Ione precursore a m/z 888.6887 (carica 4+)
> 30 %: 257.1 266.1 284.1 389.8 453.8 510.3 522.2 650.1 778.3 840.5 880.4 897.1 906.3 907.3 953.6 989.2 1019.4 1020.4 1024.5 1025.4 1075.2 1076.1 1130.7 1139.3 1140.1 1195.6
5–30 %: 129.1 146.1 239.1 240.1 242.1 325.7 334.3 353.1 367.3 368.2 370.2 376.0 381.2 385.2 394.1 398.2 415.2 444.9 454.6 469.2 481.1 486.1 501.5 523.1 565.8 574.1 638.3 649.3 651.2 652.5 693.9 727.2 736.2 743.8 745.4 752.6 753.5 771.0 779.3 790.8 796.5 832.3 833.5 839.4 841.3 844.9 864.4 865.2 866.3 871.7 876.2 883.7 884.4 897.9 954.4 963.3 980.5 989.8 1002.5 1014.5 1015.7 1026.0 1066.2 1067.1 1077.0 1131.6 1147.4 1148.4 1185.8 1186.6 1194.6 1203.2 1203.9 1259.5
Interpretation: HQQQQQQLQQQTAALLGQHEQHVTNYAMHK (99%)
Modified residues: none
Calculated mass: 3550.7236 Da
Backbone bonds with an ion: 20 of 29
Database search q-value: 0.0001
Source protein: Box A-binding factor (srp, P52172)
Species: Drosophila melanogaster
Neutral mass: 3550.726 Da
Fragment ions:
| m/z | ion |
|---|---|
| 1075.2 | y19^2+ |
| 840.5 | y14^2+ |
| 453.8 | b7^2+ |
| 1024.5 | y18^2+ |
| 989.2 | y17^2+ |
| 897.1 | y15^2+ |
| 906.3 | b7 |
| 389.8 | b6^2+ |
| 1019.4 | b8 |
| 953.6 | y16^2+ |
| 522.2 | b4 |
| 1139.3 | y20^2+ |
| 266.1 | b2 |
| 510.3 | b8^2+ |
| 650.1 | b5 |
| 778.3 | b6 |
| 880.4 | b15^2+ |
| 1020.4 | b8 iso1 |
| 284.1 | y2 |
| 864.4 | y7 |
| 1203.2 | y21^2+ |
| 1147.4 | b9 |
| 325.7 | b5^2+ |
| 1148.4 | b9 iso1 |
| 638.3 | b10^2+ |
| 486.1 | y4 |
| 649.3 | y5 |
| 394.1 | b3 |
| 415.2 | y3 |
| 884.4 | prec-H2O^4+ |
| 469.2 | y4-NH3 |

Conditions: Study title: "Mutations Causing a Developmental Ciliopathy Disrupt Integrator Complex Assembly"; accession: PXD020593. Organisms in this study: Drosophila melanogaster and Homo sapiens. Sample details: strain: S2. Protease for the digest: trypsin. Data acquired on Orbitrap Fusion. Fragment m/z values are accurate only to about 0.5.